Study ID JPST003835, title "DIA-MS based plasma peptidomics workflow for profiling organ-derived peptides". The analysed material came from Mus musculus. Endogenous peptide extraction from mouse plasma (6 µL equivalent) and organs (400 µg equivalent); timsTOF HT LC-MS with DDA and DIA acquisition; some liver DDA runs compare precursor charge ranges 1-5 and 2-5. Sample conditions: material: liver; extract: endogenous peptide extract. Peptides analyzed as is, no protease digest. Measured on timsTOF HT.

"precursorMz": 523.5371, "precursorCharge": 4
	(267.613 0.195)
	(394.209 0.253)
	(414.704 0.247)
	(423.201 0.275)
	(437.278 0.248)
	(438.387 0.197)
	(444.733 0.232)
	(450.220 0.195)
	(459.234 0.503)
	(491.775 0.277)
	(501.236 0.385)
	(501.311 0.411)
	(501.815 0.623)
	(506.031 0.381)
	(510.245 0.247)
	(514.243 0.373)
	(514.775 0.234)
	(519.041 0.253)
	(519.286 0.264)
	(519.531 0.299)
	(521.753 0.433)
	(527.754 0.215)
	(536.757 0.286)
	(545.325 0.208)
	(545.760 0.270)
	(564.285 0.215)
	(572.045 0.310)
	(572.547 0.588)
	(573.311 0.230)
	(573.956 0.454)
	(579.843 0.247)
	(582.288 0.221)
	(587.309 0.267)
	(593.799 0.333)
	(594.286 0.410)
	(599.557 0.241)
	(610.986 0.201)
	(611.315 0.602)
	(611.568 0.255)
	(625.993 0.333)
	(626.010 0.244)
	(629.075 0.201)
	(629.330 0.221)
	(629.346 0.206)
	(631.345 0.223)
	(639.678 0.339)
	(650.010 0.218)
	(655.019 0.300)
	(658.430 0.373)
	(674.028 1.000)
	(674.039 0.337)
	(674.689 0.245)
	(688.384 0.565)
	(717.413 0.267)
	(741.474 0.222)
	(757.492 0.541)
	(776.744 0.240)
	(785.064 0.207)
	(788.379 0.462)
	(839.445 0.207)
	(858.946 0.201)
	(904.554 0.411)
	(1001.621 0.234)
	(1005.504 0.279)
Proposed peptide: AGSSRKEAESSPFVERLLK [99%]
Explained intensity: 35%
Backbone bonds with an ion: 11 of 18
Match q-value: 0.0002
Organism: Mus musculus
Order not fixed by the main ion series: S4-R5, K6-E7, E9-S11, E15-L17, L18-K19
Peak labels:
674.028  y18+++
611.315  b17+++
688.384  y12++
757.492  y6
459.234  b5
501.311  y8++
904.554  y7
594.286  b12++
658.430  y5
655.019  y17+++
536.757  b11-H2O++
545.760  b11++
519.286  precursor-NH3++++
394.209  b8++
519.041  precursor-H2O++++
626.010  y16+++
1001.621  y8
450.220  b9-NH3++